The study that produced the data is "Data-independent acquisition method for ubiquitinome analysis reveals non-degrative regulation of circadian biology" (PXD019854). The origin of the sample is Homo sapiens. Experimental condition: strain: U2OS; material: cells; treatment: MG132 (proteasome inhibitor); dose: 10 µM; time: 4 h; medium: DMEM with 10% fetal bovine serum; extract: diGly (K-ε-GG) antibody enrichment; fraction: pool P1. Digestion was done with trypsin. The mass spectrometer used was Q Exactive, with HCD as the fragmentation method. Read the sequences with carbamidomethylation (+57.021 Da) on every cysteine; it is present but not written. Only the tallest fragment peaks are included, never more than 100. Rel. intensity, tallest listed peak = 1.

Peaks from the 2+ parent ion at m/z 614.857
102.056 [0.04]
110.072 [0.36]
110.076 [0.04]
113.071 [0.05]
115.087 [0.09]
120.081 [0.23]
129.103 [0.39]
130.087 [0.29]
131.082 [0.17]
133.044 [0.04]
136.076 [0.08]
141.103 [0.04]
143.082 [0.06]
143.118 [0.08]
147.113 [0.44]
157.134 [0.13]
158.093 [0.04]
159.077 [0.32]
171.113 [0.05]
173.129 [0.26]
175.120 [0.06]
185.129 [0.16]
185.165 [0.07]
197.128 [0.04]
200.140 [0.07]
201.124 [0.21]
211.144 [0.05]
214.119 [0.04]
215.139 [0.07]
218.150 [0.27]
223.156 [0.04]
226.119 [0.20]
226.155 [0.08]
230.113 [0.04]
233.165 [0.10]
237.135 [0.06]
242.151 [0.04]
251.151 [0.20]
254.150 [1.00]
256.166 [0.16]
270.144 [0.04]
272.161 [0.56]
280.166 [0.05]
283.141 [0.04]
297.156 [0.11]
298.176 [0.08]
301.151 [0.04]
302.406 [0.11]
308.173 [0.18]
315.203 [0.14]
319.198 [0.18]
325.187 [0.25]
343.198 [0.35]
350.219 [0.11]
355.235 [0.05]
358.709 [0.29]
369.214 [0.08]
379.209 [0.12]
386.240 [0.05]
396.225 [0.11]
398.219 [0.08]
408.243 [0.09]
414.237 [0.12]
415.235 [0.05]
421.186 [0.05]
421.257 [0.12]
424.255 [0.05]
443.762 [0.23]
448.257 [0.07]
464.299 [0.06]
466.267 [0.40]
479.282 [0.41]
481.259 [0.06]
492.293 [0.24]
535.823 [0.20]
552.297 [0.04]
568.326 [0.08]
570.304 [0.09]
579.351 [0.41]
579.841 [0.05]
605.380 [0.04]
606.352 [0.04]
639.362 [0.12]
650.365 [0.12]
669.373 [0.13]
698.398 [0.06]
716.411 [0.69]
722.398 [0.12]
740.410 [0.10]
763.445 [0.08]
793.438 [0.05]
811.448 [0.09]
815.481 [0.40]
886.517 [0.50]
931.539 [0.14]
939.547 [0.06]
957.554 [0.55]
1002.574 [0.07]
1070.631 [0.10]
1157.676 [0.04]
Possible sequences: {"ASLAAVHLFTAK": "99%"}
Mods: none; Chemical formula: C57H93N15O15; Calculated mass: 1227.6976 Da; Matched intensity: 77%; Backbone bonds with an ion: 11 of 11; Observed mass: 1227.699 Da; Residues the ladder does not order: none
Interpreted peaks:
imm(H)	110.072
int AA-CO	115.087
imm(F)	120.081
y1-H2O	129.103
y1-NH3	130.087
a2	131.082
int AA	143.082
int AV-CO	143.118
y1	147.113
int LA-CO	157.134
b2	159.077
int AV	171.113
int LA	185.129
y2-H2O	200.140
y2-NH3	201.124
y2	218.150
int HL-CO	223.156
int VH	237.135
int AAV	242.151
int HL	251.151
b3-H2O	254.150
int LAA	256.166
b3	272.161
int AVH	308.173
a4	315.203
y3	319.198
b4-H2O	325.187
b4	343.198
int VHL	350.219
int LAAV	355.235
y6++	358.709
int AAVH	379.209
a5	386.240
b5-H2O	396.225
int HLF	398.219
y7++	408.243
b5	414.237
int AVHL	421.257
y8++	443.762
y4-H2O	448.257
y4	466.267
y9++	479.282
y10++	535.823
y5	579.351
b7	650.365
y6-H2O	698.398
y6	716.411
b8	763.445
y7	815.481
y8	886.517
y9-H2O	939.547
y9	957.554
y10	1070.631
y11	1157.676